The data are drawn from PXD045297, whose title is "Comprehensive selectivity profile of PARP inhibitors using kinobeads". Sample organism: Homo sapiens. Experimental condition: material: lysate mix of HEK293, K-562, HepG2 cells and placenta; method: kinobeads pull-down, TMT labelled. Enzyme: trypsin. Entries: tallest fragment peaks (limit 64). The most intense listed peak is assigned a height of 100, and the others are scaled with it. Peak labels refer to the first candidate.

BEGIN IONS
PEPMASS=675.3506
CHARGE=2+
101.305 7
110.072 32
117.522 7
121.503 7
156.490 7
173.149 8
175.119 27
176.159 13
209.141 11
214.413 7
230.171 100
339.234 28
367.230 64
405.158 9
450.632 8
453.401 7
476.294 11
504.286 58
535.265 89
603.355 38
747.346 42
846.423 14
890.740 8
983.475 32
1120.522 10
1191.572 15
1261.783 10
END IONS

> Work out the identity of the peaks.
[(230.17, "whole tag"), (535.27, "y4"), (367.23, "b1"), (504.29, "b2"), (747.35, "y6"), (603.36, "b3"), (983.48, "y8"), (110.07, "imm. H"), (339.23, "a1"), (175.12, "y1"), (846.42, "y7"), (476.29, "a2"), (405.16, "y3-NH3")]

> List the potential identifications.
(+229.16)-HHVPDLSC(+57.02)R
Conf.: secure

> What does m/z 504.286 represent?
You are looking at b2 at m/z 504.286, which corresponds to the first 2 residues (HH), charge 1+.

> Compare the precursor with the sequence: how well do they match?
Taking 675.3509 as the calculated m/z, the error equals -0.5 ppm.